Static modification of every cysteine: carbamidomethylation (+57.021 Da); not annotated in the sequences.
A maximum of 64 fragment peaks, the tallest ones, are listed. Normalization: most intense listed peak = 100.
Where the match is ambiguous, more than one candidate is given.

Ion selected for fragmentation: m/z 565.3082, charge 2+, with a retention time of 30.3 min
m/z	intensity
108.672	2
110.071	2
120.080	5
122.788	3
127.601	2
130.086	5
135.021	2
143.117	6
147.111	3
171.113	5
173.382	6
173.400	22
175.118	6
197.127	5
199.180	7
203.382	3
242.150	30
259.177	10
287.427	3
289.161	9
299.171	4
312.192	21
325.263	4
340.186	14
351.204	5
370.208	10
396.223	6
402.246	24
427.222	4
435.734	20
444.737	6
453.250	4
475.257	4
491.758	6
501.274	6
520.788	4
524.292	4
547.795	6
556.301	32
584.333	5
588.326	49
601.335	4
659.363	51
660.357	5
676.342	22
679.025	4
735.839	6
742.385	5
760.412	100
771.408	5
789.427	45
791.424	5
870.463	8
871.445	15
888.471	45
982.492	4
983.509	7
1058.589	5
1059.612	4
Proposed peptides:
  AGLQTAWLNR	firm
PTMs: none
Chemical formula: C50H80N16O14
Monoisotopic mass: 1128.6040 Da
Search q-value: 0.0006
Protein match: Haloacetate dehalogenase H-2 (dehH2, A0A0D8FWP7)
Position in protein: 185-194
Neutral mass: 1128.602 Da
Peak identities:
143.12 internal GL-CO
171.11 internal GL
175.12 y1
242.15 b3
289.16 y2
299.17 internal GLQ
370.21 b4
402.25 y3
435.73 y7-H2O^2+
444.74 y7^2+
453.25 b5-H2O
501.27 y8^2+
520.79 y9-H2O^2+
556.30 precursor-H2O^2+
588.33 y4
659.36 y5
760.41 y6
870.46 y7-H2O
871.45 y7-NH3
888.47 y7
1058.59 y9

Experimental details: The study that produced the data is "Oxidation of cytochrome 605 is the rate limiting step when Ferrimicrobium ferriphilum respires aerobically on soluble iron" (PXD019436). The origin of the sample is Ferrimicrobium acidiphilum DSM 19497. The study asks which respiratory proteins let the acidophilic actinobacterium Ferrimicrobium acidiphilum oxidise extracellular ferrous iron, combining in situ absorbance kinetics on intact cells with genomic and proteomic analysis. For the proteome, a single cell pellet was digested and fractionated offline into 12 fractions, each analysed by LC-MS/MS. Sample conditions: run type: fraction series; strain: DSM 19497; material: cells; fraction: basic reverse phase fraction 11. The proteins had been digested by trypsin. Spectra were acquired by HCD fragmentation; the instrument was Orbitrap Fusion.